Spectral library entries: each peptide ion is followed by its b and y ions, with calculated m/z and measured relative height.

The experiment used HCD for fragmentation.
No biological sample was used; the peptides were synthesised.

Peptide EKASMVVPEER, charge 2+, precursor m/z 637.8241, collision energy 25
175.119|5.00 [y1]
258.145|12.00 [b2]
304.162|10.00 [y2]
315.166|1.00 [y5 2+]
329.182|21.00 [b3]
416.214|5.00 [b4]
530.257|60.01 [y4]
547.254|6.00 [b5]
573.303|15.00 [y10 2+]
629.325|100.00 [y5]
646.323|8.00 [b6]
728.394|40.99 [y6]
745.391|17.00 [b7]
859.434|16.00 [y7]
946.466|42.99 [y8]
971.487|4.00 [b9]
1017.503|60.01 [y9]

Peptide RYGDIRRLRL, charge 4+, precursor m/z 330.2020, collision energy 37
132.102|3.00 [y1]
238.501|100.00 [y5 3+]
276.196|68.02 [y6 3+]
279.198|10.00 [y4 2+]
288.203|16.00 [y2]
320.172|8.00 [b2]
357.248|8.00 [y5 2+]
377.193|17.00 [b3]
401.287|10.00 [y3]
492.220|60.01 [b4]
515.799|1.00 [b8 2+]
557.388|2.00 [y4]

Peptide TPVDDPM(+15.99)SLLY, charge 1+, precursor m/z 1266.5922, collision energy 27
199.108|1.00 [b2]
298.176|1.00 [b3]
413.203|3.00 [b4]
528.230|18.99 [b5]
625.283|3.00 [b6]
739.370|91.99 [y6]
772.318|17.00 [b7]
854.396|8.00 [y7]
859.350|17.00 [b8]
969.423|2.00 [y8]
972.434|87.01 [b9]
1068.492|3.00 [y9]
1085.518|100.00 [b10]
1165.545|5.00 [y10]

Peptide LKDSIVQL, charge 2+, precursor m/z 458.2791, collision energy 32
132.102|100.00 [y1]
242.186|25.00 [b2]
260.160|32.89 [y2]
279.168|2.63 [b5 2+]
328.703|3.95 [b6 2+]
357.213|28.96 [b3]
359.229|6.58 [y3]
444.245|38.16 [b4]
557.329|94.73 [b5]
656.398|53.96 [b6]
784.456|18.42 [b7]
802.467|7.89 [y7]

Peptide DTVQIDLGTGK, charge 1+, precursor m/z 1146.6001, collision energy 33
147.113|4.00 [y1]
204.134|22.00 [y2]
217.082|20.00 [b2]
305.182|28.00 [y3]
316.150|36.01 [b3]
362.203|83.01 [y4]
444.209|83.01 [b4]
475.287|100.00 [y5]
557.293|35.01 [b5]
590.314|81.98 [y6]
672.320|37.99 [b6]
703.398|48.00 [y7]
785.404|13.00 [b7]
831.457|20.00 [y8]
842.425|8.00 [b8]
930.525|7.00 [y9]
1031.573|15.00 [y10]

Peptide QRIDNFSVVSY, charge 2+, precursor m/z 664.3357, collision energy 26
182.081|27.00 [y1]
269.113|85.99 [y2]
368.182|13.00 [y3]
387.698|4.00 [b6 2+]
431.214|12.00 [b7 2+]
467.250|3.00 [y4]
480.749|14.00 [b8 2+]
513.278|4.00 [b4]
530.283|13.00 [b9 2+]
573.799|17.00 [b10 2+]
627.321|3.00 [b5]
774.389|8.00 [b6]
861.421|25.00 [b7]
960.490|100.00 [b8]
1059.558|74.02 [b9]
1146.590|8.00 [b10]

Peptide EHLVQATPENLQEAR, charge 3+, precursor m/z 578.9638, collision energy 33
175.119|8.00 [y1]
246.156|16.00 [y2]
267.109|26.00 [b2]
304.164|10.00 [b5 2+]
308.674|2.00 [y5 2+]
339.682|5.00 [b6 2+]
375.199|13.00 [y3]
380.193|30.00 [b3]
390.206|5.00 [b7 2+]
478.743|60.99 [y8 2+]
479.261|37.01 [b4]
503.257|37.01 [y4]
529.267|3.00 [y9 2+]
560.275|2.00 [b10 2+]
607.320|26.00 [b5]
616.341|17.00 [y5]
678.357|39.99 [b6]
730.384|47.00 [y6]
779.405|16.00 [b7]
859.427|24.00 [y7]
956.480|100.00 [y8]
1005.500|2.00 [b9]
1057.527|3.00 [y9]
1119.543|2.00 [b10]

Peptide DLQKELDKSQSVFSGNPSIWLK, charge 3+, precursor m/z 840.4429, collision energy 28
147.113|22.22 [y1]
229.118|33.33 [b2]
260.197|22.22 [y2]
357.177|22.22 [b3]
446.276|33.33 [y3]
485.272|5.55 [b4]
574.809|5.55 [y10 2+]
593.309|11.11 [b10 2+]
614.314|22.22 [b5]
636.825|22.22 [b11 2+]
686.359|38.89 [b12 2+]
727.398|27.78 [b6]
743.445|50.00 [y6]
759.894|22.22 [b13 2+]
803.410|11.11 [b14 2+]
831.920|16.66 [b15 2+]
839.452|11.11 [y15 2+]
842.425|27.78 [b7]
857.488|16.66 [y7]
888.942|33.33 [b16 2+]
896.965|11.11 [y16 2+]
914.509|44.43 [y8]
953.507|16.66 [y17 2+]
970.520|11.11 [b8]
1001.541|72.22 [y9]
1018.028|27.78 [y18 2+]
1037.526|11.11 [b19 2+]
1082.076|33.33 [y19 2+]
1130.566|11.11 [b20 2+]
1148.610|100.00 [y10]
1247.678|11.11 [y11]
1334.710|16.66 [y12]

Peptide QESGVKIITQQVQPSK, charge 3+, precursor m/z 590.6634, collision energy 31
147.113|16.00 [y1]
234.145|15.00 [y2]
258.108|11.00 [b2]
331.198|100.00 [y3]
407.725|2.00 [y7 2+]
458.248|5.00 [y8 2+]
459.256|14.00 [y4]
501.230|2.00 [b5]
542.803|2.00 [b10 2+]
558.325|33.01 [y5]
635.380|10.00 [y11 2+]
686.383|37.99 [y6]
713.425|6.00 [y13 2+]
742.409|2.00 [b7]
756.941|43.99 [y14 2+]
812.439|3.00 [b15 2+]
814.442|25.00 [y7]
821.462|8.00 [y15 2+]
915.489|46.00 [y8]
1028.573|18.99 [y9]
1141.658|11.00 [y10]

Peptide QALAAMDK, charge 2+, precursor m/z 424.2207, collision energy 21
147.113|21.00 [y1]
200.103|14.00 [b2]
262.140|24.00 [y2]
268.131|3.00 [y5 2+]
313.187|7.00 [b3]
324.673|30.00 [y6 2+]
393.180|47.00 [y3]
464.217|100.00 [y4]
535.254|99.02 [y5]
648.339|56.01 [y6]
701.329|3.00 [b7]
719.376|13.00 [y7]

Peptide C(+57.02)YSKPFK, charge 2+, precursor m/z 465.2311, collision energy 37
147.113|37.99 [y1]
294.181|30.00 [y2]
324.101|8.00 [b2]
391.234|100.00 [y3]
411.133|10.00 [b3]
519.329|6.00 [y4]
606.361|21.00 [y5]
769.424|8.00 [y6]

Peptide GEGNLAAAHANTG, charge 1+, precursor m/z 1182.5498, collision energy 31
499.226|100.00 [y5]
570.263|37.01 [y6]
613.294|5.00 [b7]
641.300|31.01 [y7]
684.331|14.00 [b8]
712.337|22.00 [y8]
821.390|71.00 [b9]
825.421|6.00 [y9]
892.427|75.00 [b10]
996.486|11.00 [y11]
1006.470|30.00 [b11]
1107.518|15.00 [b12]